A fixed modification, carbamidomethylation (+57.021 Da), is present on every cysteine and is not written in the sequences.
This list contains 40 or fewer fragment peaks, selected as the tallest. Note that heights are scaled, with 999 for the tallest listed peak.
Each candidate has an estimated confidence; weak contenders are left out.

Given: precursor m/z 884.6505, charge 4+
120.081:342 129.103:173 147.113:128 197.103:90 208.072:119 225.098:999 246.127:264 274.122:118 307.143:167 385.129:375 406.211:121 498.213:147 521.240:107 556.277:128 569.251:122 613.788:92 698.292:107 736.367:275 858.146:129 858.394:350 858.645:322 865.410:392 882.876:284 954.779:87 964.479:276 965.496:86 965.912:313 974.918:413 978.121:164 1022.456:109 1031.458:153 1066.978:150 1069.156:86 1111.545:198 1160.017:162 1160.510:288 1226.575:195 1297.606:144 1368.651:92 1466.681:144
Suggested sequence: [Acetyl]-MSFGASFVSFLNAMMTFEEEKM[Oxidation]QLACDDLK
Conf.: 30%
Runners-up: [Acetyl]-MSFGASFVSFLNAM[Oxidation]MTFEEEKMQLACDDLK (prob. 15%); [Acetyl]-MSFGASFVSFLNAMM[Oxidation]TFEEEKMQLACDDLK (prob. 15%)
Neutral mass: 3534.573 Da
Fragment matches (best match):
120.081 342 immonium F
129.103 173 y1-H2O
147.113 128 y1
197.103 90 none
208.072 119 none
225.098 999 none
246.127 264 none
274.122 118 none
307.143 167 none
385.129 375 none
406.211 121 none
498.213 147 none
521.240 107 none
556.277 128 none
569.251 122 none
613.788 92 none
698.292 107 none
736.367 275 none
858.146 129 none
858.394 350 none
858.645 322 none
865.410 392 none
882.876 284 none
954.779 87 none
964.479 276 none
965.496 86 none
965.912 313 none
974.918 413 none
978.121 164 none
1022.456 109 none
1031.458 153 none
1066.978 150 none
1069.156 86 none
1111.545 198 none
1160.017 162 none
1160.510 288 y19++
1226.575 195 none
1297.606 144 none
1368.651 92 none
1466.681 144 none

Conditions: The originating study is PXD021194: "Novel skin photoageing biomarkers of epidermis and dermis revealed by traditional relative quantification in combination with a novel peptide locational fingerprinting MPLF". This sample is of Homo sapiens origin. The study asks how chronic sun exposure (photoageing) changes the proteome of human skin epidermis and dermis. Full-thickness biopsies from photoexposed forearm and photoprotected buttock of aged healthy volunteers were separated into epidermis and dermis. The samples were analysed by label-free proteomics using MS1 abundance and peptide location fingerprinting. The proteins had been digested by trypsin. The mass spectrometer was Q Exactive.